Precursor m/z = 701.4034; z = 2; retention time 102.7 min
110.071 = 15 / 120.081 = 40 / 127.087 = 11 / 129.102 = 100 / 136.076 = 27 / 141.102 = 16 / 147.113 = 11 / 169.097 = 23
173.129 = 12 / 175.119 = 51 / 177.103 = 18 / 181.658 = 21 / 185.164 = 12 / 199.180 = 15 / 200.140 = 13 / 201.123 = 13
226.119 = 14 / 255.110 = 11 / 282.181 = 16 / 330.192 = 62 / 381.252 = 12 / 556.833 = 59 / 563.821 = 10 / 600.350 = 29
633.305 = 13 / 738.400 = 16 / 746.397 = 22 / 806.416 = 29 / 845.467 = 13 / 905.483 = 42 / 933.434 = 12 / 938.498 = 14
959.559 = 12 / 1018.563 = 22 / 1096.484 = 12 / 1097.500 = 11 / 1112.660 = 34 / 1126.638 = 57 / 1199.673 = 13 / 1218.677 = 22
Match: FKPALVLEDIEK
Chance of being right: 0.90
Alternative assignments: n/a
PTMs: none
Precursor error: +0.5 ppm
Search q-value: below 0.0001
Precursor neutral mass: 1400.792 Da
Order not fixed by the main ion series: F1-L5, E8-I10
Peak assignments: y1 = 147.11 | y5 = 633.31 | y6 = 746.40 | y7 = 845.47 | b10 = 1126.64 | b10++ = 563.82 | y1-H2O = 129.10 | F immonium = 120.08

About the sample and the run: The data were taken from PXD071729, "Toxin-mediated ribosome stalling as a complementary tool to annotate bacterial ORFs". Sample source (organism): Mycobacterium tuberculosis H37Rv. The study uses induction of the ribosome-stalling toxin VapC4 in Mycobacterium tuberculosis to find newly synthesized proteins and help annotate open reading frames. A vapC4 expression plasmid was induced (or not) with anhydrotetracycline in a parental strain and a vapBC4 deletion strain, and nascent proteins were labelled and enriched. The proteins had been digested by trypsin. The mass spectrometer used for acquisition was Orbitrap Eclipse.